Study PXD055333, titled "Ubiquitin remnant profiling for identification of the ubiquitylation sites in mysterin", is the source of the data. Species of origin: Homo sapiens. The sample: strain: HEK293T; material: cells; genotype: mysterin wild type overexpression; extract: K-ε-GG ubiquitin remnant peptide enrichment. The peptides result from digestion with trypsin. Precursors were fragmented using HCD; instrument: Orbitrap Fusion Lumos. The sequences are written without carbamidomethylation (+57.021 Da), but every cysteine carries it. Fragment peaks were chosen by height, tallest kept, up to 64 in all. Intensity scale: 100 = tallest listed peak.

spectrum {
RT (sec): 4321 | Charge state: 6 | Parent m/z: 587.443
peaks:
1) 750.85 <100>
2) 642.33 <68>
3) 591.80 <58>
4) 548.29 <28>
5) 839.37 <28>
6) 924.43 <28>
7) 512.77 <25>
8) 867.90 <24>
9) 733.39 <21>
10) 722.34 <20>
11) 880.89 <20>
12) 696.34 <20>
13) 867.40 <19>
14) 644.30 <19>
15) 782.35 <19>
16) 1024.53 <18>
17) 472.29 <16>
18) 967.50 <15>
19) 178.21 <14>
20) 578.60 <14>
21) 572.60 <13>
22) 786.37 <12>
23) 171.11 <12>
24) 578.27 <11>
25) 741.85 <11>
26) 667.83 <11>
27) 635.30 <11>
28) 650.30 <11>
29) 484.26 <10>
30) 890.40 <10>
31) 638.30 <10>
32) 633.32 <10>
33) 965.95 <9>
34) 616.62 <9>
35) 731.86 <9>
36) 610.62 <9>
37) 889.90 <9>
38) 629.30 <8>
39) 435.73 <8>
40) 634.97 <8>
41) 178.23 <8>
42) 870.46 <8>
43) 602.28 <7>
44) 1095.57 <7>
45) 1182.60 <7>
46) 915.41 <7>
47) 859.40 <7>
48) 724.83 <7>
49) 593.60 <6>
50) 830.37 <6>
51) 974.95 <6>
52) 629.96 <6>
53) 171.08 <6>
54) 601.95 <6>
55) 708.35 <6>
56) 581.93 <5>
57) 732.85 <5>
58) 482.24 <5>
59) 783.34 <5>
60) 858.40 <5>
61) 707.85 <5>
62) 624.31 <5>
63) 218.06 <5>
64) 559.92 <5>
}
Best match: GLTEGLHGFHVHEFGDNTAGCTSAGPHFNPLSR
ID confidence: 0.90
Modified residues: only the fixed ones
Elemental formula: C153H223N47O48S
Theoretical neutral mass: 3518.6174 Da
From protein: Superoxide dismutase [Cu-Zn] (SOD1, P00441)
Location: 38-70
Protein's organism: Homo sapiens
Precursor neutral mass: 3518.614 Da
Order not shown by the fragments: G1-L2, T3-E13, F14-D16, F28-N29, P30-R33
Annotation: 171.11 = b2 | 218.06 = internal-GC | 435.73 = y7 2+ | 472.29 = y4 | 484.26 = y8 2+ | 512.77 = y9 2+ | 548.29 = y10 2+ | 578.60 = b16 3+ | 591.80 = y11 2+ | 616.62 = b17 3+ | 633.32 = y12-H2O 2+ | 642.33 = y12 2+ | 650.30 = b18 3+ | 707.85 = b13 2+ | 708.35 = b13 2+ 13C | 722.34 = y13 2+ | 733.39 = y6 | 741.85 = y14-H2O 2+ | 750.85 = y14 2+ | 786.37 = y15 2+ | 858.40 = b16-H2O 2+ | 867.40 = b16 2+ | 867.90 = b16 2+ 13C | 870.46 = y7 | 915.41 = b17-H2O 2+ | 924.43 = b17 2+ | 965.95 = b18-H2O 2+ | 967.50 = y8 | 974.95 = b18 2+ | 1024.53 = y9 | 1095.57 = y10 | 1182.60 = y11